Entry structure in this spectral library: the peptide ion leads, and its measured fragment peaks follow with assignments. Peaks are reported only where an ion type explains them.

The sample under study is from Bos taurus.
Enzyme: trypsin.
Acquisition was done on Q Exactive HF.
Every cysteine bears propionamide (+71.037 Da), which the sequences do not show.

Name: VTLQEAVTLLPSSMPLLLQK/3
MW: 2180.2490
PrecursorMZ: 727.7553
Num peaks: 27
173.128 20 a2
183.113 10 b2-H2O
201.123 34 b2
254.113 23 int. PSS-H2O
258.145 12 y2-NH3
272.125 16 int. PSS
275.172 9 y2
296.196 8 b3-H2O
324.228 17 int. LLP
388.256 11 y3
403.162 10 int. PSSM
437.312 10 int. PLLL
472.237 9 int. TLQE
501.340 13 y4
557.321 36 y10 2+
571.306 7 b5
624.333 14 b6-H2O
642.341 24 b6
711.476 71 y6
741.418 15 b7
824.449 37 b8-H2O
929.547 18 y8
937.531 13 b9-H2O
955.537 7 b9
1016.580 24 y9
1096.603 8 y10-NH3
1113.631 100 y10
ID confidence: confident

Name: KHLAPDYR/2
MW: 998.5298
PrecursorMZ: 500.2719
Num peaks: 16
70.066 36 immonium P
84.081 54 immonium K-NH3
86.097 41 immonium L/I
110.072 46 immonium H
175.119 32 y1
223.155 12 int. HL-CO
251.150 22 int. HL
266.162 15 b2
338.182 100 y2
379.244 12 b3
436.226 51 y7 2+
450.283 11 b4
550.261 16 y4
621.295 31 y5
662.361 10 b6
734.385 56 y6
ID confidence: confident

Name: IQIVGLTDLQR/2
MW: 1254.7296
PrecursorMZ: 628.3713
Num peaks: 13
101.071 8 immonium Q
158.093 6 y1-NH3
175.119 23 y1
214.156 8 a2
225.123 19 b2-NH3
242.150 100 b2
355.235 24 b3
416.259 11 y3
562.830 7 y10-H2O 2+
632.339 13 y5
802.441 47 y7
901.507 43 y8
1014.592 49 y9
ID confidence: confident

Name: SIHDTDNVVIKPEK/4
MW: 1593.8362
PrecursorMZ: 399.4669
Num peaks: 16
110.072 67 immonium H
129.102 100 y1-H2O
130.086 30 y1-NH3
147.113 51 y1
173.129 22 a2
201.124 14 b2
307.698 27 y5 2+
355.198 11 y3-H2O
357.232 38 y6 2+
373.208 100 y3
383.656 23 b7-NH3 2+
453.209 12 b4
501.306 44 y4
614.386 33 y5
713.451 14 y6
783.325 26 b7
ID confidence: confident